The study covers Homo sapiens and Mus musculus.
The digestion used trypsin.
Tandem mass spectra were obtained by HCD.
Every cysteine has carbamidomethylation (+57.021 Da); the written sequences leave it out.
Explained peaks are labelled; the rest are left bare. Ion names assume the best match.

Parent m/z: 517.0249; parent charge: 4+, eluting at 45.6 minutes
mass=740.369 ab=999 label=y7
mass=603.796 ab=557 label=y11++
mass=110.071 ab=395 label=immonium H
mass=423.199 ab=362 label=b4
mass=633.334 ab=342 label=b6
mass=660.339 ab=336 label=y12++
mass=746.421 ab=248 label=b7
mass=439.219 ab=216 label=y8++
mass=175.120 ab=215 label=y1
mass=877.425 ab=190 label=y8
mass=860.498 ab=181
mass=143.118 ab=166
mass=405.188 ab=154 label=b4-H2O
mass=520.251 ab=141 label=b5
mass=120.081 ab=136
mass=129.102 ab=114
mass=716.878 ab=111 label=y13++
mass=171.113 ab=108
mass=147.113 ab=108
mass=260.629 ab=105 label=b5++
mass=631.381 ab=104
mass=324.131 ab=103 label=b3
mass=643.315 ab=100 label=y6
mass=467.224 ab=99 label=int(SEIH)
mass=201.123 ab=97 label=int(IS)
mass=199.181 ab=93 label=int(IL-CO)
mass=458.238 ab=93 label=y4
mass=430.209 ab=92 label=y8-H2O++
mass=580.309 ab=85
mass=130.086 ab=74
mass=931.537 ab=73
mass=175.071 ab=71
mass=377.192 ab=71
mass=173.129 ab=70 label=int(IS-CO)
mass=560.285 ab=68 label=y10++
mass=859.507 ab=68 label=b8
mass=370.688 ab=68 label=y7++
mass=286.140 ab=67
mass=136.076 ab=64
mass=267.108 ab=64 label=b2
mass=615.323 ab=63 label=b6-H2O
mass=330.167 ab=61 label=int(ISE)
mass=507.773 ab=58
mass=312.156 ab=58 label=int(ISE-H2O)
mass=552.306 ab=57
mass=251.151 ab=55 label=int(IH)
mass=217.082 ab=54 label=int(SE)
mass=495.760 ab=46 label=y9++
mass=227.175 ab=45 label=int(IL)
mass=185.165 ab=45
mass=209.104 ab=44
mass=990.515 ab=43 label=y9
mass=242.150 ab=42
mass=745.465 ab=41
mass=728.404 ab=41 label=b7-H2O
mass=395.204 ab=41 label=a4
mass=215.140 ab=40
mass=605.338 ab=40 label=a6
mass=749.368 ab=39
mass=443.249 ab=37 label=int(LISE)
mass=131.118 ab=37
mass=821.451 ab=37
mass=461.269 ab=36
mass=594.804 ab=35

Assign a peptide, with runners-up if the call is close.
EHGVPILISEIHPGQPADR
Certainty: 0.99